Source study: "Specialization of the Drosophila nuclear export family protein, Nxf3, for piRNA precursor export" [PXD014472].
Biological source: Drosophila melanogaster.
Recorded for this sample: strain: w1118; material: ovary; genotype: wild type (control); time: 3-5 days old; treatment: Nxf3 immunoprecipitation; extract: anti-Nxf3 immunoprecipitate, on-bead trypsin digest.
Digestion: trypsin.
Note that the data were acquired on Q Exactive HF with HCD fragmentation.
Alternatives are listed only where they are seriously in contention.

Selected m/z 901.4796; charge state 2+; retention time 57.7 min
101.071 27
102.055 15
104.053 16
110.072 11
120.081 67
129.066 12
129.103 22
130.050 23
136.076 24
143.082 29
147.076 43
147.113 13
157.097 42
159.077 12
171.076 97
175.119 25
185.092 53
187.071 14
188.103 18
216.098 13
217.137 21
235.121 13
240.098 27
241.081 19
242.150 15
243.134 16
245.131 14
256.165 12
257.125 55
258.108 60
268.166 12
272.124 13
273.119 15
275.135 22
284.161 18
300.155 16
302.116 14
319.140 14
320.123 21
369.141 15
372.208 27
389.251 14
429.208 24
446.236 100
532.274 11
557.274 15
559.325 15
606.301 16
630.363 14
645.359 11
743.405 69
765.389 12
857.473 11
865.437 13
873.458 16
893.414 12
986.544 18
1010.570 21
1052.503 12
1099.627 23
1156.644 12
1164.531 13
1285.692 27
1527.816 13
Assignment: GSGAVPHPAVLIGELEQQ
How sure: high, 99%
Elemental formula: C79H128N22O26
Calculated monoisotopic mass: 1800.9370 Da
Mass error: +4.2 ppm
Share of listed intensity explained: 30%
Peptide ends: one end was not made by the enzyme
Assignments:
101.071: Imm-Q
102.055: Imm-E
110.072: Imm-H
129.066: y1-H2O
130.050: y1-NH3
147.076: y1
216.098: int(SGA)
257.125: y2-H2O
258.108: y2-NH3
268.166: int(AVP)
273.119: b4
275.135: y2
300.155: int(IGE)
606.301: b7
873.458: b10
986.544: b11
1099.627: b12
1156.644: b13
1285.692: b14
1527.816: b16